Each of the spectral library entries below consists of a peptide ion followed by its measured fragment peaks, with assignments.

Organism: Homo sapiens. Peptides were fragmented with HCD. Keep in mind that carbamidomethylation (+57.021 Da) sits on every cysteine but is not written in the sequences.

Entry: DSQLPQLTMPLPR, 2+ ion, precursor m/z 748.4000
  '116.2390','18'
  '129.1024','28'
  '131.9098','18'
  '136.0753','30'
  '139.3613','28'
  '142.7223','17'
  '142.9810','17'
  '148.9602','17'
  '208.7839','23'
  '226.1180','55' "int(PQ)"
  '253.1079','24'
  '272.1703','35' "y2"
  '310.4662','28'
  '313.1129','163' "b3-H2O"
  '327.2164','26'
  '331.1254','218' "b3"
  '444.2067','63' "b4"
  '482.3059','172' "y4"
  '526.7966','165' "y9(2+)"
  '613.3434','56' "y5"
  '622.8362','36'
  '714.3938','145' "y6"
  '763.0878','37'
  '827.4741','114' "y7"
  '846.3536','34'
  '944.7154','36'
  '1052.5889','1000' "y9"
  '1087.5869','36'
  '1165.6708','36' "y10"
  '1418.4269','53'
Confidence: near certain, 99%

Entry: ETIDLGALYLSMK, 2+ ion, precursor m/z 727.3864
  '102.0553','114' "a1"
  '104.0533','118' "imm. M"
  '110.0717','104'
  '120.0812','229'
  '129.1023','141' "y1-H2O"
  '130.0864','99' "y1-NH3"
  '133.0432','94'
  '136.0761','114' "imm. Y"
  '140.0706','118'
  '141.1024','38'
  '147.1127','182' "y1"
  '158.0811','41'
  '159.0760','39'
  '171.1131','32' "int(LG)"
  '173.1286','80' "int(LS-CO)"
  '175.1189','89'
  '183.1132','74' "int(LS-H2O)"
  '183.1492','37'
  '185.0926','210'
  '187.1445','115' "int(TI-CO)"
  '195.0762','119'
  '197.1283','34' "int(TI-H2O)"
  '201.1233','247' "int(LS)"
  '203.1031','119' "a2"
  '213.0872','525' "b2-H2O"
  '215.1396','41' "int(TI)"
  '229.1182','323' "int(ID)"
  '231.0972','274' "b2"
  '242.1502','92' "int(LGA)"
  '244.0928','34'
  '246.1555','32'
  '261.0916','31'
  '278.1539','78' "y2"
  '280.1655','101'
  '286.1411','68' "int(DLG)"
  '298.1758','37'
  '308.1612','186'
  '326.1714','277' "b3-H2O"
  '330.1664','42' "int(TID)"
  '357.1749','35' "int(DLGA)"
  '365.1858','350' "y3"
  '395.1900','186'
  '405.2136','89' "int(GALY)"
  '413.2019','82'
  '441.1977','510' "b4-H2O"
  '459.2058','147' "b4"
  '478.2696','192' "y4"
  '554.2798','42' "b5-H2O"
  '561.2868','32'
  '611.3054','43' "b6-H2O"
  '612.3005','33'
  '633.3230','39'
  '641.3340','249' "y5"
  '673.3579','40'
  '682.3398','42' "b7-H2O"
  '754.4183','186' "y6"
  '825.4551','174' "y7"
  '833.3968','32'
  '882.4760','1000' "y8"
  '896.9110','70'
  '995.5611','258' "y9"
  '1110.5887','412' "y10"
  '1223.6481','84'
  '1224.6573','90'
Confidence: near certain, 99%

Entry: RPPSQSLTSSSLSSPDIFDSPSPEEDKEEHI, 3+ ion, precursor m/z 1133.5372
  '269.1602','323' "y2"
  '298.1750','81'
  '326.1703','157' "int(PDI)"
  '546.7742','195'
  '555.7825','146' "b11-H2O(2+)"
  '556.2849','156' "b11-H2O(2+) 13C"
  '563.2567','297' "y9(2+)"
  '588.2665','202' "int(PDIFD)"
  '655.3391','270' "y5"
  '655.8164','243'
  '698.8165','955' "y12(2+)"
  '756.3295','205' "y13(2+)"
  '766.4136','131' "b7"
  '770.3671','164' "y6"
  '805.4002','84' "b16-H2O(2+)"
  '814.8968','158'
  '829.8643','81' "y14(2+)"
  '830.3643','157' "y14(2+) 13C"
  '830.8648','211' "y14(2+) 13C2"
  '867.4643','190' "b8"
  '870.9424','143' "b17(2+)"
  '871.4339','195'
  '886.4081','235' "y15(2+)"
  '899.4077','82' "y7"
  '906.9370','155'
  '954.5075','163' "b9"
  '992.4516','268' "y17(2+)"
  '994.4178','80'
  '1036.4711','151'
  '1041.5179','168' "b10"
  '1090.1716','349'
  '1095.8511','179'
  '1096.1707','167'
  '1110.5532','85' "b11-H2O"
  '1121.8348','85'
  '1125.5098','513' "y9"
  '1126.4949','281'
  '1127.5305','392' "p-H2O(3+)"
  '1128.5487','576' "b11"
  '1135.4877','98'
  '1212.5419','237' "y10"
  '1241.6508','456' "b12"
  '1259.5802','150'
  '1309.5890','861' "y11"
  '1328.6786','439' "b13"
  '1388.7189','159'
  '1396.6185','412' "y12"
  '1397.6442','395'
  '1398.6785','300' "b14-NH3"
  '1415.7164','1000' "b14"
  '1511.6554','411' "y13"
  '1566.2166','264'
  '1566.6450','90'
  '1584.7627','152'
  '1585.7421','171'
  '1627.7976','464' "b16"
  '1658.7329','375' "y14"
  '1740.8735','186' "b17"
  '1983.8511','383' "y17"
  '1984.8906','225'
  '1985.8613','154'
  '1986.9081','145'
  '2002.9872','397' "b19"
  '2089.9929','155' "b20"
Confidence: near certain, 99%

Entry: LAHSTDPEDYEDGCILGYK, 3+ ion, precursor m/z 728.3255
  '175.1193','118'
  '199.1075','82' "int(PE-CO)"
  '227.1020','165' "int(PE)"
  '233.1644','75'
  '249.1600','198'
  '251.1024','277' "int(DY-CO)"
  '261.1588','81'
  '262.1508','81'
  '265.1182','92' "int(YE-CO)"
  '277.1540','117'
  '279.0968','78' "int(DY)"
  '293.1134','136' "int(YE)"
  '310.1757','148' "y2"
  '313.1503','70' "b6(2+)"
  '322.1872','221' "b3"
  '333.0859','86' "int(DGC)"
  '342.1292','365' "int(DPE)"
  '361.6762','95' "b7(2+)"
  '363.1985','94'
  '367.1968','660' "y3"
  '387.1666','103'
  '408.1407','74' "int(EDY)"
  '409.2166','85' "b4"
  '426.1955','81' "b8(2+)"
  '441.1718','294' "int(HSTD)"
  '474.7094','73' "b9-H2O(2+)"
  '480.2829','407' "y4"
  '483.7115','230' "b9(2+)"
  '492.2554','69' "b5-H2O"
  '512.2113','82'
  '514.2979','132'
  '549.2211','70'
  '562.2806','73'
  '565.2447','133' "b10(2+)"
  '589.2714','79'
  '593.3647','162' "y5"
  '606.3021','228'
  '607.2888','230' "b6-H2O"
  '625.2938','940' "b6"
  '710.2918','78'
  '710.4203','239'
  '714.2672','109'
  '718.7936','177'
  '721.3239','100'
  '722.3433','118' "b7"
  '753.3955','99' "y6"
  '757.3096','118'
  '782.2943','105'
  '810.4166','585' "y7"
  '814.9146','90'
  '851.3863','198' "b8"
  '925.4447','1000' "y8"
  '928.4427','80'
  '936.4649','294'
  '948.4168','71'
  '966.4172','939' "b9"
  '1036.4760','190' "y9-H2O"
  '1050.5040','96'
  '1054.4910','507' "y9"
  '1129.4745','155' "b10"
  '1181.5505','176'
  '1217.5513','191' "y10"
  '1332.5740','101' "y11"
  '1333.5828','116' "y11 13C"
Confidence: near certain, 99%